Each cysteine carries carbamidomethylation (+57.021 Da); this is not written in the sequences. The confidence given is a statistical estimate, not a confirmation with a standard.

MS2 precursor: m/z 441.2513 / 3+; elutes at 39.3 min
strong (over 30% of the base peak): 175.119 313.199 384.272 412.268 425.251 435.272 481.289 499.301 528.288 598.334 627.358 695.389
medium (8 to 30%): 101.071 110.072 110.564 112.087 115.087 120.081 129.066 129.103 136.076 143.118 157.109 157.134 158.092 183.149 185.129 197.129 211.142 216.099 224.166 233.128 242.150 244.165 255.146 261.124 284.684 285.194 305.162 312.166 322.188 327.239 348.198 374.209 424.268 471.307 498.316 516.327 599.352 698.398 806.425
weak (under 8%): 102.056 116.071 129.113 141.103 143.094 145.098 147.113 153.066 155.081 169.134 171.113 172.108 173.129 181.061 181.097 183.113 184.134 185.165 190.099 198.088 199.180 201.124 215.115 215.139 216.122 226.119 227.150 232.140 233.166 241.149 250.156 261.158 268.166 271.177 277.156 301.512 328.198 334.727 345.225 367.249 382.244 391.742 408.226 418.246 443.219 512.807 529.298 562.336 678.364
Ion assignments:
* 175.119 = y1 +R
* 322.188 = y2 +F
* 435.272 = y3 +L
* 598.334 = y4 +Y
* 695.389 = y5 +P
* 348.198 = y5++
* 313.199 = b3 +RVG
* 412.268 = b4 +V
* 499.301 = b5 +S
* 250.156 = b5++
* 627.358 = b6 +Q
* 157.109 = y1-H2O
* 158.092 = y1-NH3
* 305.162 = y2-NH3
* 418.246 = y3-NH3
* 678.364 = y5-NH3
* 806.425 = y6-NH3
* 120.081 = b2-NH3++
* 481.289 = b5-H2O
* 241.149 = b5-H2O++
* 129.113 = a1
* 384.272 = a4
* 471.307 = a5
* 198.088 = internal SQ-H2O
* 216.099 = internal SQ
* 226.119 = internal QP
* 233.128 = internal PY-CO
* 261.124 = internal PY
* 277.156 = internal YL
* 374.209 = internal PYL
* 101.071 = Q immonium
* 112.087 = R-NH3 immonium
* 136.076 = Y immonium
Sequence: RVGVSQPYLFR [0.99]
Modified residues: none | Elemental formula: C61H96N18O15 | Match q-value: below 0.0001 | Order taken from the database: R1-G3

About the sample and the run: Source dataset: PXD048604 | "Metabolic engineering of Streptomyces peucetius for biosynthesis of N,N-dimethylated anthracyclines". This sample is of Streptomyces peucetius subsp. caesius origin. Proteins were proteolysed with trypsin. Mass spectrometer Q Exactive HF, fragmentation HCD.